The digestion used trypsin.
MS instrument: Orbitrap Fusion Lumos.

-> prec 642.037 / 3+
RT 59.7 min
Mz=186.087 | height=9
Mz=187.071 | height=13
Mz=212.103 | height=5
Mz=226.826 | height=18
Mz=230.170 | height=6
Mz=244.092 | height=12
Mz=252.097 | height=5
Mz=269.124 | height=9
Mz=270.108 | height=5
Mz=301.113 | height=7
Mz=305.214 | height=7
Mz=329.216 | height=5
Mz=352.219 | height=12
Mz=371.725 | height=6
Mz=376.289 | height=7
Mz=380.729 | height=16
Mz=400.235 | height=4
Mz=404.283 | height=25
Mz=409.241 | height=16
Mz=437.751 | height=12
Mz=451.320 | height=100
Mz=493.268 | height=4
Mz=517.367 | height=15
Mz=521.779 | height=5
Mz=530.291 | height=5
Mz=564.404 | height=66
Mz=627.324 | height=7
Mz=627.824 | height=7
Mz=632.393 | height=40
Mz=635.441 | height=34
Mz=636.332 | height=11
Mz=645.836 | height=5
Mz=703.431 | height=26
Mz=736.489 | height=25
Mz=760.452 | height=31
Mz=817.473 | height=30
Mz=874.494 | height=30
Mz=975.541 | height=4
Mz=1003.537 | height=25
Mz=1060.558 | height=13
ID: [TMTpro]-VLDAGGGEGQTAIK[TMTpro] (99%)
Chemical formula: C71[13C]14H144N18[15N]4O27
Calculated mass: 1923.0922 Da
Backbone bonds with an ion: 13 of 13
Measured neutral mass: 1923.089 Da
Stretches of unproven order: none
Marked peaks:
Mz=186.087 | height=9 | assignment=internal-GQ
Mz=187.071 | height=13 | assignment=internal-DA
Mz=212.103 | height=5 | assignment=?
Mz=226.826 | height=18 | assignment=?
Mz=230.170 | height=6 | assignment=?
Mz=244.092 | height=12 | assignment=internal-DAG
Mz=252.097 | height=5 | assignment=?
Mz=269.124 | height=9 | assignment=?
Mz=270.108 | height=5 | assignment=?
Mz=301.113 | height=7 | assignment=internal-DAGG
Mz=305.214 | height=7 | assignment=whole tag
Mz=329.216 | height=5 | assignment=?
Mz=352.219 | height=12 | assignment=?
Mz=371.725 | height=6 | assignment=?
Mz=376.289 | height=7 | assignment=a1
Mz=380.729 | height=16 | assignment=?
Mz=400.235 | height=4 | assignment=?
Mz=404.283 | height=25 | assignment=b1
Mz=409.241 | height=16 | assignment=?
Mz=437.751 | height=12 | assignment=?
Mz=451.320 | height=100 | assignment=y1
Mz=493.268 | height=4 | assignment=?
Mz=517.367 | height=15 | assignment=b2
Mz=521.779 | height=5 | assignment=?
Mz=530.291 | height=5 | assignment=?
Mz=564.404 | height=66 | assignment=y2
Mz=627.324 | height=7 | assignment=?
Mz=627.824 | height=7 | assignment=?
Mz=632.393 | height=40 | assignment=b3
Mz=635.441 | height=34 | assignment=y3
Mz=636.332 | height=11 | assignment=?
Mz=645.836 | height=5 | assignment=?
Mz=703.431 | height=26 | assignment=b4
Mz=736.489 | height=25 | assignment=y4
Mz=760.452 | height=31 | assignment=b5
Mz=817.473 | height=30 | assignment=b6
Mz=874.494 | height=30 | assignment=b7
Mz=975.541 | height=4 | assignment=a8
Mz=1003.537 | height=25 | assignment=b8
Mz=1060.558 | height=13 | assignment=b9